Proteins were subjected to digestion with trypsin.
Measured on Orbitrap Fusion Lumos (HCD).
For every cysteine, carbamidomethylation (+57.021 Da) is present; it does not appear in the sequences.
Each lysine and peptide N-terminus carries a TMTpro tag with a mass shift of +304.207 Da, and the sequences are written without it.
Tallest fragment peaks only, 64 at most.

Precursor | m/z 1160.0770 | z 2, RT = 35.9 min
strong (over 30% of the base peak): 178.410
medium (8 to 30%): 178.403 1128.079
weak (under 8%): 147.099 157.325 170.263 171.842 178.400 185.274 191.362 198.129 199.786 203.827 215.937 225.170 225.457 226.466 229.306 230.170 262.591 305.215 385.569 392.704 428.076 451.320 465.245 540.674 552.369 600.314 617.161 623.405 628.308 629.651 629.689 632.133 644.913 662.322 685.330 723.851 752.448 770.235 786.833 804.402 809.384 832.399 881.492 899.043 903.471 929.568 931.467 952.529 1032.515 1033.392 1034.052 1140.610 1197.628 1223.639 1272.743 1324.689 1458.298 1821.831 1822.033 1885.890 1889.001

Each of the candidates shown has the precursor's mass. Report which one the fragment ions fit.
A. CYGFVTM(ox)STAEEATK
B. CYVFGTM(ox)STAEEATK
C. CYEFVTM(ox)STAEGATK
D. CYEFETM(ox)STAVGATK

Candidate A. How many b and y ions does each candidate match? 13 for A, 11 for B, 5 for C and 5 for D.

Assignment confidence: near certain
Marked peaks: y1 (451.32), y2 (552.37), y3 (623.41), y4 (752.45), y5 (881.49), y6 (952.53), y8 (1140.61), b1 (465.25), b2 (628.31), b3 (685.33), b4 (832.40), b5 (931.47), b6 (1032.52), y9-CH4SO (1223.64), y10-CH4SO (1324.69), a2 (600.31), a4 (804.40), a5 (903.47), precursor-CH4SO(2+) (1128.08), tag ion (305.22)